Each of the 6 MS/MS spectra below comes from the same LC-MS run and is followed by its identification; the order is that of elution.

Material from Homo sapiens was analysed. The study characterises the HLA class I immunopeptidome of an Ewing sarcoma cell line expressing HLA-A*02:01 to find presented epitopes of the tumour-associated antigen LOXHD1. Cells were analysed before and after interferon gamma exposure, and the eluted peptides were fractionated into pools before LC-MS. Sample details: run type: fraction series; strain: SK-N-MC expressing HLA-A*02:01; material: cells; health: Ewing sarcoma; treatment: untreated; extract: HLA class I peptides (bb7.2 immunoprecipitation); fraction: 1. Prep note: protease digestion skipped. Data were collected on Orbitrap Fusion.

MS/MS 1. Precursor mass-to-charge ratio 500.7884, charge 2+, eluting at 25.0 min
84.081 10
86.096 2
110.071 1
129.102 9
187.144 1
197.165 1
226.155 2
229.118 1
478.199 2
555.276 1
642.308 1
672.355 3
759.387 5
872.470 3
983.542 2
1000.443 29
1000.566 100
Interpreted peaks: 672.355 (y(6)) | 759.387 (y(7) +S) | 872.470 (y(8) +L) | 229.118 (y(2)-H2O) | 1000.566 (precursor) | 84.081 (K-NH3 immonium) | 86.096 (L/I immonium)
Best hit: KLSPKAEEV (high, 90%)

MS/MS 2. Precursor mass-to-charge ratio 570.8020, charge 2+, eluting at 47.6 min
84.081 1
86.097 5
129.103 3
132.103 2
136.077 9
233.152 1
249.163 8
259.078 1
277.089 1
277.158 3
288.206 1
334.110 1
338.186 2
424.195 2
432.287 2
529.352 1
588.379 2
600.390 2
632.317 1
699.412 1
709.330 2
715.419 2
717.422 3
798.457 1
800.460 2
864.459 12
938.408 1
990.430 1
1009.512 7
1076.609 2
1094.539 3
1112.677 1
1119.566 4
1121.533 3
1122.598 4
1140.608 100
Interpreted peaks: 132.103 (y(1) +I) | 233.152 (y(2) +T) | 432.287 (y(4) +KA) | 588.379 (y(6) +GV) | 717.422 (y(7) +E) | 864.459 (y(8) +M[Oxidation]) | 277.158 (b(2) +YI) | 424.195 (b(3) +M[Oxidation]) | 709.330 (b(6) +EGV) | 1009.512 (b(9) +KAT) | 699.412 (y(7)-H2O) | 800.460 (y(8)-CH4SO) | 249.163 (a(2)) | 1140.608 (precursor) | 334.110 (int(M[Oxidation]EG)) | 84.081 (K-NH3 immonium) | 86.097 (L/I immonium) | 136.077 (Y immonium)
Best hit: YIM[Oxidation]EGVKATI (very high, 99%)

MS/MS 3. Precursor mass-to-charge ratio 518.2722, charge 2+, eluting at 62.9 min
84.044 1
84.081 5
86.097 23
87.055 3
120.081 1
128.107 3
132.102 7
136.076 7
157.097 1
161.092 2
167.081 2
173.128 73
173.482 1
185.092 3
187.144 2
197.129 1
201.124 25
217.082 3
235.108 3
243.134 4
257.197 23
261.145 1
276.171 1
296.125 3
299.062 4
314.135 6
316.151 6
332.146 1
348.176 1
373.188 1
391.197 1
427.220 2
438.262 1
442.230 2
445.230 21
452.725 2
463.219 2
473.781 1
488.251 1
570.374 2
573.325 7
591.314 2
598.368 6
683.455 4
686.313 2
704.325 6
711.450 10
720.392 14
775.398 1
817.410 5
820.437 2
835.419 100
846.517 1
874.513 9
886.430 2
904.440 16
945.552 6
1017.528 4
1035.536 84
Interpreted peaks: 132.102 (y(1) +I) | 261.145 (y(2) +E) | 348.176 (y(3) +S) | 445.230 (y(4) +P) | 573.325 (y(5) +K) | 720.392 (y(6) +F) | 835.419 (y(7) +D) | 201.124 (b(2) +SI) | 316.151 (b(3) +D) | 463.219 (b(4) +F) | 591.314 (b(5) +K) | 775.398 (b(7) +PS) | 904.440 (b(8) +E) | 452.725 (b(8)^2) | 243.134 (y(2)-H2O) | 427.220 (y(4)-H2O) | 817.410 (y(7)-H2O) | 886.430 (b(8)-H2O) | 173.128 (a(2)) | 1035.536 (precursor) | 157.097 (int(PS-CO)) | 167.081 (int(PS-H2O)) | 185.092 (int(PS)) | 217.082 (int(SE)) | 276.171 (int(FK)) | 296.125 (int(PSE-H2O)) | 314.135 (int(PSE)) | 391.197 (int(DFK)) | 442.230 (int(KPSE)) | 488.251 (int(DFKP)) | 84.044 (E-H2O immonium) | 84.081 (K-NH3 immonium) | 86.097 (L/I immonium) | 120.081 (F immonium)
Best hit: SIDFKPSEI (very high, 99%)

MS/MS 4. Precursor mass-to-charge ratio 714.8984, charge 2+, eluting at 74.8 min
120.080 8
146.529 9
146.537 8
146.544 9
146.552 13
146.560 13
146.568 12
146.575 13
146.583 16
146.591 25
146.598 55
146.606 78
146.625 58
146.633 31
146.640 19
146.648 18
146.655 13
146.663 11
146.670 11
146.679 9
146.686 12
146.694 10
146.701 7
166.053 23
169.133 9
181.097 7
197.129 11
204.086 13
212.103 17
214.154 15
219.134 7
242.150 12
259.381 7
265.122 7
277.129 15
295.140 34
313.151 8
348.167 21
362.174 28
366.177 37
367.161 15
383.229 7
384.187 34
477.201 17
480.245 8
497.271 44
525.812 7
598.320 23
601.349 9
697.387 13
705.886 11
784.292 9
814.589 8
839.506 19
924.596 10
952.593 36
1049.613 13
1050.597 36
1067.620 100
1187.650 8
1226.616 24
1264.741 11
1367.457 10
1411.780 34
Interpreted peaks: 166.053 (y(1) +M[Oxidation]) | 265.122 (y(2) +V) | 362.174 (y(3) +P) | 477.201 (y(4) +D) | 1187.650 (y(10)) | 242.150 (b(2) +QL) | 839.506 (b(7)) | 952.593 (b(8) +I) | 1067.620 (b(9) +D) | 1049.613 (b(9)-H2O) | 1050.597 (b(9)-NH3) | 214.154 (a(2)) | 924.596 (a(8)) | 705.886 (precursor-H2O^2)
Best hit: QLLSRLQIDPVM[Oxidation] (very high, 99%)

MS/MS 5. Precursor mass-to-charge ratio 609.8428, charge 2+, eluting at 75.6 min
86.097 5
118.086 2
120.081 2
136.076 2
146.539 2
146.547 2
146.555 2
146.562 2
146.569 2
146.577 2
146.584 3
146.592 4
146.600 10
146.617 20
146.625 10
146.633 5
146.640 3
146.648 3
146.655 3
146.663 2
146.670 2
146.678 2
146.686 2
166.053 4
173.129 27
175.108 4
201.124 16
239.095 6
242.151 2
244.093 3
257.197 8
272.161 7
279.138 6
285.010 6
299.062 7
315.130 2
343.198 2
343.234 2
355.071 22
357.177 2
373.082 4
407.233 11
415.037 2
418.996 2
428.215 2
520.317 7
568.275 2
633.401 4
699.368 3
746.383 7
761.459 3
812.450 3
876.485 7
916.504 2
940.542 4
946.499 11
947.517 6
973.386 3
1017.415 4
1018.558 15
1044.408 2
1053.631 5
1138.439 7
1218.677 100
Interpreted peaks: 166.053 (y(1) +M[Oxidation]) | 279.138 (y(2) +L) | 407.233 (y(3) +K) | 520.317 (y(4) +L) | 633.401 (y(5) +L) | 761.459 (y(6) +Q) | 876.485 (y(7) +D) | 947.517 (y(8) +A) | 1018.558 (y(9) +A) | 201.124 (b(2) +SL) | 272.161 (b(3) +A) | 343.198 (b(4) +A) | 699.368 (b(7) +DQL) | 812.450 (b(8) +L) | 940.542 (b(9) +K) | 1053.631 (b(10) +L) | 343.234 (y(3)-CH4SO) | 568.275 (b(6)-H2O) | 173.129 (a(2)) | 1218.677 (precursor) | 315.130 (int(ADQ)) | 357.177 (int(DQL)) | 428.215 (int(ADQL)) | 86.097 (L/I immonium)
Best hit: SLAADQLLKLM[Oxidation] (very high, 99%)

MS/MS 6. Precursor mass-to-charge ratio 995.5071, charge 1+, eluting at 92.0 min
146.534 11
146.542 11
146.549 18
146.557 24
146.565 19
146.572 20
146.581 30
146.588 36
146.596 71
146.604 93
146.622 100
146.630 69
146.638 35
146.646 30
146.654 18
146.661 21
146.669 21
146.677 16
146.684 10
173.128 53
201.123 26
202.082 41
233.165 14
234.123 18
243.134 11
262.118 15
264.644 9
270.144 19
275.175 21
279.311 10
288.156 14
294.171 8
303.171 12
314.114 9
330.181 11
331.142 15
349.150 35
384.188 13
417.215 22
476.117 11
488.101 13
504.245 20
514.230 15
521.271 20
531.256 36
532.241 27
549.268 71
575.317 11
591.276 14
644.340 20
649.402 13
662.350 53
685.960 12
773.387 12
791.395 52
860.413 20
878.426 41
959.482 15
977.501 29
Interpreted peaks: 201.123 (b(2) +SL) | 288.156 (b(3) +S) | 549.268 (b(5) +NF) | 662.350 (b(6) +I) | 791.395 (b(7) +E) | 878.426 (b(8) +S) | 384.188 (b(4)-H2O) | 531.256 (b(5)-H2O) | 532.241 (b(5)-NH3) | 644.340 (b(6)-H2O) | 773.387 (b(7)-H2O) | 860.413 (b(8)-H2O) | 173.128 (a(2)) | 521.271 (a(5)) | 977.501 (precursor-H2O) | 331.142 (int(SNF-H2O)) | 349.150 (int(SNF)) | 504.245 (int(NFIE))
Best hit: SLSNFIESV (high, 90%); alternatively SLFSNIESV (very low, 10%)
The evidence is split between these peptides.